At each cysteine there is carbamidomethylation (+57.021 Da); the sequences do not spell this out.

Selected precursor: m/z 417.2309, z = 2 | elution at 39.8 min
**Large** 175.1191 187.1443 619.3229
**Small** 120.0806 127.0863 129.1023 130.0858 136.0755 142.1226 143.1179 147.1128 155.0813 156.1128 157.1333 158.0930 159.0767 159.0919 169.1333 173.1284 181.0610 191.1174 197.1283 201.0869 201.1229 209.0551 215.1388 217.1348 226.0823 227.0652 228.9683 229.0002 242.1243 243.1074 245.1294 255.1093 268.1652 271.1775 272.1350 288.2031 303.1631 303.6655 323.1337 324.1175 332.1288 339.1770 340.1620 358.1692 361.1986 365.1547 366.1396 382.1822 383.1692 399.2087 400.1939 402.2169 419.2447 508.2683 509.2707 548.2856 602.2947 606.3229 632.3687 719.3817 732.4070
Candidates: {"TLAEMLR": "99%"}
Chemical formula: C35H64N10O11S
Mass error: -0.5 ppm
Bond coverage: 6 of 6
Marked peaks:
187.1443  a2
619.3229  y5
175.1191  y1
215.1388  b2
548.2856  y4
419.2447  y3
158.0930  y1-NH3
732.4070  y6
217.1348  int. ML-CO
288.2031  y2
271.1775  y2-NH3
332.1288  int. AEM
201.0869  int. AE
402.2169  y3-NH3
245.1294  int. ML
268.1652  b3-H2O
602.2947  y5-NH3
197.1283  b2-H2O

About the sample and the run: Recorded for this sample: organism: Metallosphaera javensis; material: whole cells; treatment: none (host monoculture). Digestion of the proteins employed trypsin. Instrument: Orbitrap Exploris 480 (fragmentation by HCD).